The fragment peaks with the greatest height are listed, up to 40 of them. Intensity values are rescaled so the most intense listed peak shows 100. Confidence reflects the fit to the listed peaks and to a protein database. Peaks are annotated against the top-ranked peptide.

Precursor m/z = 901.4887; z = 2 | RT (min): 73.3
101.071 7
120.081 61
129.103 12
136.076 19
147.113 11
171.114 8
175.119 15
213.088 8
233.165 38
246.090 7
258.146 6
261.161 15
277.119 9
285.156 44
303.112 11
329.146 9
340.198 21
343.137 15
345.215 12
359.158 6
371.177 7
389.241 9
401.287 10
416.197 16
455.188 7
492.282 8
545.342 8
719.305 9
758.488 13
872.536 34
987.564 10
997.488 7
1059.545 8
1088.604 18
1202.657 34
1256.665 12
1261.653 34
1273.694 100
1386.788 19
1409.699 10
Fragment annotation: 175.119 y1 +R | 401.287 y3 +LL | 758.488 y6 +PFL | 872.536 y7 +N | 987.564 y8 +D | 1088.604 y9 +T | 1202.657 y10 +N | 1273.694 y11 +A | 1386.788 y12 +I | 171.114 b2 +IG | 285.156 b3 +N | 416.197 b4 +M | 1256.665 y11-NH3 | 233.165 FL-CO internal | 246.090 NM internal | 261.161 FL internal | 303.112 GNM internal | 120.081 imm F
Assignment: IGNMIANTDNPFLLLR
Probability: 0.99
Monoisotopic mass: 1800.9556 Da; Precursor error: +4.0 ppm; Precursor neutral mass: 1800.963 Da; Stretches of unproven order: I1-G2, P11-L13

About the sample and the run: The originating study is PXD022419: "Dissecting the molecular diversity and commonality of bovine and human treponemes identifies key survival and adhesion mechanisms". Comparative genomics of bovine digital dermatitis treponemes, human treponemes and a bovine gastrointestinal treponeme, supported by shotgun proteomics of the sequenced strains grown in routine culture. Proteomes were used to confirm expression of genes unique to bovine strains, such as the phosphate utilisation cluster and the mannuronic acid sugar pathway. Peptides were produced with trypsin as the protease. Which instrument? Q Exactive.